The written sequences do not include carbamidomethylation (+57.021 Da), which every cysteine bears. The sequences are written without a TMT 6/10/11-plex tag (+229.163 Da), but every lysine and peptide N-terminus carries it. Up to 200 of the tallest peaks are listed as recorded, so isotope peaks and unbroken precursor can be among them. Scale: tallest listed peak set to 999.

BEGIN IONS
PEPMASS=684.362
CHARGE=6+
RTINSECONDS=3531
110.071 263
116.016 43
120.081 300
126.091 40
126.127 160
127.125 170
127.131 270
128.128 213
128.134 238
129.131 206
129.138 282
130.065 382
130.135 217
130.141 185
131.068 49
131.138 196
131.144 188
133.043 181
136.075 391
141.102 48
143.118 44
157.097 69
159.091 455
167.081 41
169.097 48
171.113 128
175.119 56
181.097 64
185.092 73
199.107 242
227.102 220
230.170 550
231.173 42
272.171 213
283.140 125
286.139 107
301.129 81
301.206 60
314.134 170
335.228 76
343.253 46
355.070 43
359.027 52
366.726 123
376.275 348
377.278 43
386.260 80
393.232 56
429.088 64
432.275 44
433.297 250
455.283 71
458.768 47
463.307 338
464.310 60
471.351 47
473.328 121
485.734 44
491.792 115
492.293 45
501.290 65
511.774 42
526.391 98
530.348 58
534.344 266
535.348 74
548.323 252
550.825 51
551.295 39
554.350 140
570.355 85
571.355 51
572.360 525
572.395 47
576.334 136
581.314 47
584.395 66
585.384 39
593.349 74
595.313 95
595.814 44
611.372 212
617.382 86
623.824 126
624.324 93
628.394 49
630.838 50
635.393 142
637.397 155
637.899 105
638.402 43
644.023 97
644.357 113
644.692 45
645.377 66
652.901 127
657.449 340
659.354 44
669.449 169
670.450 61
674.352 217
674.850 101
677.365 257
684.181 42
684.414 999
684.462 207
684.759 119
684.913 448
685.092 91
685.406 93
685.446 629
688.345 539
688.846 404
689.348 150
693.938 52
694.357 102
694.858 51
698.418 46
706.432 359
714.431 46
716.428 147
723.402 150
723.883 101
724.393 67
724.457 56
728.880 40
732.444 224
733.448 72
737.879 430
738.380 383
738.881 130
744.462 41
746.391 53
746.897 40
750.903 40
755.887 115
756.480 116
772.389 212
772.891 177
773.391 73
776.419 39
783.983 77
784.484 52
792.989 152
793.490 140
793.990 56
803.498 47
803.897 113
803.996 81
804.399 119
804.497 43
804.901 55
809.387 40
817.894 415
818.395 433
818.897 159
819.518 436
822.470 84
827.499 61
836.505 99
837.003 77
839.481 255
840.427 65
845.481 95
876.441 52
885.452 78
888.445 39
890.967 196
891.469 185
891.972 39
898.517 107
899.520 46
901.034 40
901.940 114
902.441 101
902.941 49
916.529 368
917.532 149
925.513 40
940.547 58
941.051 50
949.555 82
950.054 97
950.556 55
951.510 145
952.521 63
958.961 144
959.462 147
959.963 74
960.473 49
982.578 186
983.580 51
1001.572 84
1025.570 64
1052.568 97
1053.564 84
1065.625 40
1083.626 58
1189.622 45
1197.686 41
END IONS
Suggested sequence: AFQFVETHGEVCPANWTPESPTIKPSPTASK
Estimated confidence: 99%
Calculated monoisotopic mass: 4100.1286 Da | Bond coverage: 26 of 30 | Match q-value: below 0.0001 | Measured neutral mass: 4100.128 Da | Residues whose order the peaks leave open: F2-Q3, P13-A14, W16-T17, P25-S26
Ions assigned:
376.275: y1+
463.307: y2+
534.344: y3+
635.393: y4+
732.444: y5+
366.726: y5++
916.529: y7+
458.768: y7++
637.397: y8++
693.938: y9++
744.462: y10++
792.989: y11++
836.505: y12++
901.034: y13++
949.555: y14++
301.206: b1+
576.334: b3+
723.402: b4+
822.470: b5+
951.510: b6+
1052.568: b7+
1189.622: b8+
595.313: b8++
623.824: b9++
688.345: b10++
737.879: b11++
817.894: b12++
901.940: b14++
958.961: b15++
617.382: y4-H2O+
714.431: y5-H2O+
898.517: y7-H2O+
628.394: y8-H2O++
783.983: y11-H2O++
827.499: y12-H2O++
940.547: y14-H2O++
728.880: b11-H2O++
809.387: b12-NH3++
283.140: int. PAN
286.139: int. GEV
314.134: int. PES
572.395: int. TIK
669.449: int. PTIK
110.071: Imm-H
120.081: Imm-F
133.043: Imm-C(cam)
159.091: Imm-W
230.170: whole tag
126.127: reporter
127.125: reporter
127.131: reporter
128.128: reporter
128.134: reporter
129.131: reporter
129.138: reporter
130.135: reporter
130.141: reporter
131.138: reporter
131.144: reporter
231.173: whole tag 13C
377.278: y1+ 13C
464.310: y2+ 13C
535.348: y3+ 13C
595.814: b8++ 13C
624.324: b9++ 13C
637.899: y8++ 13C
638.402: y8++ 13C2
670.450: int. PTIK 13C
688.846: b10++ 13C
689.348: b10++ 13C2
733.448: y5+ 13C
738.380: b11++ 13C
738.881: b11++ 13C2
784.484: y11-H2O++ 13C
793.490: y11++ 13C
793.990: y11++ 13C2
818.395: b12++ 13C
818.897: b12++ 13C2
837.003: y12++ 13C
899.520: y7-H2O+ 13C
902.441: b14++ 13C
902.941: b14++ 13C2
917.532: y7+ 13C
941.051: y14-H2O++ 13C
950.054: y14++ 13C
950.556: y14++ 13C2
952.521: b6+ 13C
959.462: b15++ 13C
959.963: b15++ 13C2
960.473: b15++ 13C3
1053.564: b7+ 13C

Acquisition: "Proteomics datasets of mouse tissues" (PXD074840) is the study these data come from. Species: Mus musculus. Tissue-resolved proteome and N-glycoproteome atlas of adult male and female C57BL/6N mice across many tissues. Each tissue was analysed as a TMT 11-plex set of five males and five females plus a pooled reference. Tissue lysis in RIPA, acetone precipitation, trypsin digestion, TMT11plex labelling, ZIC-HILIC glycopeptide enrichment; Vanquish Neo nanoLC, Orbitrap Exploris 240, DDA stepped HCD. Conditions of this sample: strain: C57BL/6N; sex: male and female mixed in TMT set. Proteins were digested with trypsin. Mass spectrometer Orbitrap Exploris 240, fragmentation HCD.